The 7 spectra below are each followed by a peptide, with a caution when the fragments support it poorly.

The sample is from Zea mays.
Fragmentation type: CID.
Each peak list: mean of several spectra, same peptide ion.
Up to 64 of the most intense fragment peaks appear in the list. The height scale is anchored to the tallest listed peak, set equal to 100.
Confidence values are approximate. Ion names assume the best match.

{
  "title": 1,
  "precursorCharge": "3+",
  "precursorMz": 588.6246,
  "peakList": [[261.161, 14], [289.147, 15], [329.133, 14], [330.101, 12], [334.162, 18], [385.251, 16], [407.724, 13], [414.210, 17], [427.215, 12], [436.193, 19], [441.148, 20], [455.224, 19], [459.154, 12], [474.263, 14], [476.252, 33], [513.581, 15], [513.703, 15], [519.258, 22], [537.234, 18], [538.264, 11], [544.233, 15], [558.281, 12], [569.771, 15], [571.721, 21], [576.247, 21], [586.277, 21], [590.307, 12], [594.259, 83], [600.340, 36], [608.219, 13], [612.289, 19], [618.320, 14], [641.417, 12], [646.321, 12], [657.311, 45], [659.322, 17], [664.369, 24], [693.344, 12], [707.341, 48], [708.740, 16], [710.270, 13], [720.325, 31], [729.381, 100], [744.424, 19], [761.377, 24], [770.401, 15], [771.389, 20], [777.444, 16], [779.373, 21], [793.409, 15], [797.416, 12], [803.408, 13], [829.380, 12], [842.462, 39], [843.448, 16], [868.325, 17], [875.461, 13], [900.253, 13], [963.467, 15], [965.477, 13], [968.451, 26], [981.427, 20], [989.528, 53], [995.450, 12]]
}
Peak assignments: [(436.193, "y3 +C[+57.0215]TR"), (537.234, "y4 +T"), (594.259, "y5 +G"), (707.341, "y6 +L"), (586.277, "b7"), (657.311, "b8 +A"), (770.401, "b9 +L"), (576.247, "y5-H2O"), (659.322, "y13-NH3^2"), (968.451, "b11-H2O"), (558.281, "a7")]
Best match: IGSDGGVALSEALGTC[+57.0215]TR [fairly confident, 90%]
Chemical formula: C71H122N22O28S | Explained intensity: 24%

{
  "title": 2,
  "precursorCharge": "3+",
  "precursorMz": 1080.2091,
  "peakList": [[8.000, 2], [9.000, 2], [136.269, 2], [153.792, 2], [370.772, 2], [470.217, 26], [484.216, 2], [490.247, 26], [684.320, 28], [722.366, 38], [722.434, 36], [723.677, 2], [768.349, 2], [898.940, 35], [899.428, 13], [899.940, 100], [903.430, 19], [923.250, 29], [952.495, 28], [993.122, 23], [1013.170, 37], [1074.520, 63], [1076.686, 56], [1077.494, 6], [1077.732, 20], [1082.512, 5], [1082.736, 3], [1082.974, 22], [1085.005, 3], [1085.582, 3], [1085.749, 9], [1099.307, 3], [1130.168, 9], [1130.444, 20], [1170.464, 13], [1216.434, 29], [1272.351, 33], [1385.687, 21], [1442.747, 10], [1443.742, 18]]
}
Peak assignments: [(903.430, "y9"), (898.940, "y18^2"), (470.217, "b4"), (1442.747, "b16"), (1074.520, "prec-NH3^3"), (899.428, "y18^2 isotope")]
Best match: KPEDAAAAAAAPAVHAPPPPAPHAEVDVSSPDGK [tentative, 60%]

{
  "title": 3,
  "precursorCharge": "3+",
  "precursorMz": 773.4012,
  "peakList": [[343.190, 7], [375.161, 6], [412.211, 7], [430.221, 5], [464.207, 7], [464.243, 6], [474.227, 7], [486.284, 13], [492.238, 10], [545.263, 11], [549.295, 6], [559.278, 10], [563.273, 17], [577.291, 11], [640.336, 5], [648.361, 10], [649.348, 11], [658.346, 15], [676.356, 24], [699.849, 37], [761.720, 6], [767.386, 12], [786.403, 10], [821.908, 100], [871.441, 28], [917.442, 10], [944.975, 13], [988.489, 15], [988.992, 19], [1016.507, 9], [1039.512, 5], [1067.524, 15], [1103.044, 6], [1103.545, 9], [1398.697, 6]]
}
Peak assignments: [(486.284, "y4"), (649.348, "y5 +Y"), (786.403, "y6 +H"), (917.442, "y7 +M"), (1016.507, "y8 +V"), (1398.697, "y12"), (699.849, "y12^2"), (821.908, "y14^2 +PF"), (871.441, "y15^2 +V"), (944.975, "y16^2 +F"), (988.489, "y17^2 +S"), (1067.524, "y19^2 +GT"), (1103.044, "y20^2 +A"), (343.190, "b4"), (430.221, "b5 +S"), (577.291, "b6 +F"), (676.356, "b7 +V"), (412.211, "b5-H2O"), (559.278, "b6-H2O"), (658.346, "b7-H2O"), (549.295, "a6"), (648.361, "a7"), (767.386, "prec-H2O^3"), (988.992, "y17^2 isotope"), (1103.545, "y20^2 isotope")]
Best match: IAGTSFVPFPDAVVMHYPLEK [confident, 99%]
Chemical formula: C110H164N24O29S | Explained intensity: 84%

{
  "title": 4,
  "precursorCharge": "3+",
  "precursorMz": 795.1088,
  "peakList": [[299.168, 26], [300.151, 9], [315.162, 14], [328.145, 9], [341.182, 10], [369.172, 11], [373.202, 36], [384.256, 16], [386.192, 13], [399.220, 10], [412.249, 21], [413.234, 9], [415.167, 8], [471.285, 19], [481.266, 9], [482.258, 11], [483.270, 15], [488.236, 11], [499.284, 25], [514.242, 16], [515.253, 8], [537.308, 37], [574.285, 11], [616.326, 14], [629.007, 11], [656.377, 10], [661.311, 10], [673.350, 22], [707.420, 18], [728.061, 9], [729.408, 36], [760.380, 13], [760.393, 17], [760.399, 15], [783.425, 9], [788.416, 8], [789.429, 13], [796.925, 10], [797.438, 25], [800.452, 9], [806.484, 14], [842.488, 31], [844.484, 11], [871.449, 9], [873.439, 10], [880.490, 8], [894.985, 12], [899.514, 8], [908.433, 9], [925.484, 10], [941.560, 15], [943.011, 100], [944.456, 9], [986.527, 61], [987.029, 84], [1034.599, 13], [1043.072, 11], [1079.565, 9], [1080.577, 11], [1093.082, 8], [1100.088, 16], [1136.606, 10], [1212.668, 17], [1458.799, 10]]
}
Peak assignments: [(373.202, "y3 +PEK"), (488.236, "y4 +D"), (616.326, "y5 +K"), (729.408, "y6 +L"), (842.488, "y7 +L"), (941.560, "y8 +V"), (471.285, "y8^2"), (1212.668, "y11 +GDV"), (656.377, "y12^2 +V"), (1458.799, "y13 +F"), (943.011, "y17^2"), (986.527, "y18^2 +S"), (1043.072, "y19^2 +L"), (1100.088, "y20^2 +N"), (299.168, "b3 +LAN"), (412.249, "b4 +L"), (499.284, "b5 +S"), (925.484, "b9"), (300.151, "y5-NH3^2"), (413.234, "y7-NH3^2"), (481.266, "b5-H2O"), (482.258, "b5-NH3"), (384.256, "a4"), (789.429, "prec-NH3^3"), (315.162, "internal NLS"), (328.145, "internal PTE"), (341.182, "internal KDP"), (399.220, "internal LSPT"), (574.285, "internal PTEVF"), (673.350, "internal PTEVFV"), (987.029, "y18^2 isotope")]
Best match: LANLSPTEVFVGDVVLLKDPEK [confident, 99%]
Chemical formula: C109H179N25O34 | Explained intensity: 63%

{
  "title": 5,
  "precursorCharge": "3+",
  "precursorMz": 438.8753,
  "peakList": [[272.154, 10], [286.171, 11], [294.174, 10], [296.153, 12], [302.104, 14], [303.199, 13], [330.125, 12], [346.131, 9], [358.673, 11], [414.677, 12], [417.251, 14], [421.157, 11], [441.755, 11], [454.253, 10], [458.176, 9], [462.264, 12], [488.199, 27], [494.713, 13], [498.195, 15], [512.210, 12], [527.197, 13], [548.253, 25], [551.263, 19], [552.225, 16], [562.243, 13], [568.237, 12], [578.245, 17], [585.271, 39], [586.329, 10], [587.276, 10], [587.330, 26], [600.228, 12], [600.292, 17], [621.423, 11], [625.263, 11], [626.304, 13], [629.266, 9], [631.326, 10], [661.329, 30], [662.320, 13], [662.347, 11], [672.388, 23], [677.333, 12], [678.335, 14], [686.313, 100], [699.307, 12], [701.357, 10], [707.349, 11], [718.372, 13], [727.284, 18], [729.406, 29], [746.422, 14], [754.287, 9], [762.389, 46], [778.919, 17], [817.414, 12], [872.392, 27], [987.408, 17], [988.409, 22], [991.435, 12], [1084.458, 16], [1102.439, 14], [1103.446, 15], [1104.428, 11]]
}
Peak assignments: [(585.271, "y4"), (686.313, "y5 +T"), (872.392, "y6 +W"), (987.408, "y7 +D"), (1102.439, "y8 +D"), (568.237, "y4-NH3"), (330.125, "internal VDD"), (1103.446, "y8 isotope")]
Best match: IVDDWTDWHK [confident, 99%]
Chemical formula: C61H83N15O18 | Explained intensity: 22%

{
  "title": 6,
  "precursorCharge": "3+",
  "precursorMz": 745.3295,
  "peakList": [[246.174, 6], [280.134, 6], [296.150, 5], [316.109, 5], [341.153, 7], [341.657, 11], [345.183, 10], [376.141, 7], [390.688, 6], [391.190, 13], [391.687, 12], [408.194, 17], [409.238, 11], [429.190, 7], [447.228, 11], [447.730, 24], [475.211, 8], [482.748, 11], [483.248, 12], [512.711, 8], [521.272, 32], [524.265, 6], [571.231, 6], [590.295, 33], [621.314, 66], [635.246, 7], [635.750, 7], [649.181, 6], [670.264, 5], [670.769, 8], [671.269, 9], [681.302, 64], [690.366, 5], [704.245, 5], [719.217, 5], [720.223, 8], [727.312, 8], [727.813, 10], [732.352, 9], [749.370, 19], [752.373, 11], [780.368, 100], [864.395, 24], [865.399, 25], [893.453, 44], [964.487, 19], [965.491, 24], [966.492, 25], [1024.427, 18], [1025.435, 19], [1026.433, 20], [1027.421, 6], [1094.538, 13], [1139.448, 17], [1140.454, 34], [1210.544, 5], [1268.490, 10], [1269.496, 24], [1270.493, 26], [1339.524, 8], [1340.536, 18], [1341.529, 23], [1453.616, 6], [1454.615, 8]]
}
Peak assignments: [(246.174, "y2 +VK"), (409.238, "y3 +Y"), (524.265, "y4 +D"), (621.314, "y5 +P"), (865.399, "y7 +DQ[+0.9840]"), (1025.435, "y8 +C[+57.0215]"), (1140.454, "y9 +D"), (1269.496, "y10 +E"), (635.246, "y10^2"), (1340.536, "y11 +A"), (670.769, "y11^2"), (1453.616, "y12 +L"), (727.312, "y12^2"), (280.134, "b3 +HAA"), (341.657, "b6^2 +Q[+0.9840]LC[+57.0215]"), (391.190, "b7^2 +V"), (447.730, "b8^2 +L"), (965.491, "b9 +A"), (483.248, "b9^2"), (1094.538, "b10 +E"), (732.352, "y6-H2O"), (316.109, "internal AED"), (391.687, "b7^2 isotope"), (635.750, "y10^2 isotope"), (671.269, "y11^2 isotope"), (727.813, "y12^2 isotope"), (966.492, "b9 isotope"), (1026.433, "y8 isotope"), (1027.421, "y8 2nd isotope"), (1270.493, "y10 isotope"), (1341.529, "y11 isotope"), (1454.615, "y12 isotope")]
Best match: HAAQ[+0.9840]LC[+57.0215]VLAEDC[+57.0215]DQ[+0.9840]PDYVK [confident, 99%]
Chemical formula: C94H144N24O35S2 | Explained intensity: 48%

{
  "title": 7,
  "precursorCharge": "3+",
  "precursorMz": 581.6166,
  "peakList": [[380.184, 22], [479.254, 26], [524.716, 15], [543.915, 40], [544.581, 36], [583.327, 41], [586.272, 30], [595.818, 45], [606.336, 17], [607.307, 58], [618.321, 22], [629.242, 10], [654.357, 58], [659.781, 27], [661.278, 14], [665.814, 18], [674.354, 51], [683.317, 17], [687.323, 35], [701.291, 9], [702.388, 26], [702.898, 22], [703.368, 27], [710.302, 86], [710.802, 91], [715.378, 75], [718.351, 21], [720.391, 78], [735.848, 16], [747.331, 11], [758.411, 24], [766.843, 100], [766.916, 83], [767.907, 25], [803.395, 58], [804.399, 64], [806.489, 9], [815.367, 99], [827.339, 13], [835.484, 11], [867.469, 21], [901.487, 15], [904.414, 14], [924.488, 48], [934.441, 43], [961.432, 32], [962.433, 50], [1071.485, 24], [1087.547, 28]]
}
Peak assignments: [(674.354, "y5"), (803.395, "y6 +E"), (934.441, "y7 +M"), (1071.485, "y8 +H"), (659.781, "y10^2 +SC[+57.0215]"), (710.302, "y11^2 +T"), (766.843, "y12^2 +L"), (815.367, "y13^2 +P"), (543.915, "y13^3"), (701.291, "y11-H2O^2"), (710.802, "y11^2 isotope")]
Best match: IPLTSC[+57.0215]HMEWDVVR [confident, 99%]
Chemical formula: C76H119N21O22S2 | Explained intensity: 35%